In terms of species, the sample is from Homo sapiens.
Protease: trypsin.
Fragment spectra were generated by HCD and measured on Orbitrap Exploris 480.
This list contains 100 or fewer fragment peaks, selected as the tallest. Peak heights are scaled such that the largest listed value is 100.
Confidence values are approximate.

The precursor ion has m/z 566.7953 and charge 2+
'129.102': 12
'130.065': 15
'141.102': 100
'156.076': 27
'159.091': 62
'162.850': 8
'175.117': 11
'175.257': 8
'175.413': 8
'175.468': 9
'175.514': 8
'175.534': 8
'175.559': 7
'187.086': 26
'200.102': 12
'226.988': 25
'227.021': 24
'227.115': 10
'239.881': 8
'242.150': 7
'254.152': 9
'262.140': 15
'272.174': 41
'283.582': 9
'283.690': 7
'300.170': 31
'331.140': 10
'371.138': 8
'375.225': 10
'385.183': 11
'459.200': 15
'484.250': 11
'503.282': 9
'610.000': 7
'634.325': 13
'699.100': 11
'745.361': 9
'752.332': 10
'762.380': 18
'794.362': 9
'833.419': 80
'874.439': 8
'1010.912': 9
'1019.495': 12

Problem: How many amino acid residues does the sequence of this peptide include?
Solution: Residues: 9.

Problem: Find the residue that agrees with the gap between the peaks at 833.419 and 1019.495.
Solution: Gap: 186.076 | Match: tryptophan (W) | Residue mass: 186.079

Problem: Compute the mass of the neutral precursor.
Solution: Take the m/z, subtract 1.00728, multiply what remains by 2, and you get 1131.576 Da.

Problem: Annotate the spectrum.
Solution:
- y2 +DK, 262.140
- y3 +I, 375.225
- y4 +Q, 503.282
- y5 +M, 634.325
- y6 +Q, 762.380
- y7 +A, 833.419
- y8 +W, 1019.495
- b2 +LW, 300.170
- y1-H2O, 129.102
- y6-NH3, 745.361
- a2, 272.174
- int AQMQ, 459.200
- imm(W), 159.091

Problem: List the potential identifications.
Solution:
- LWAQMQIDK 0.99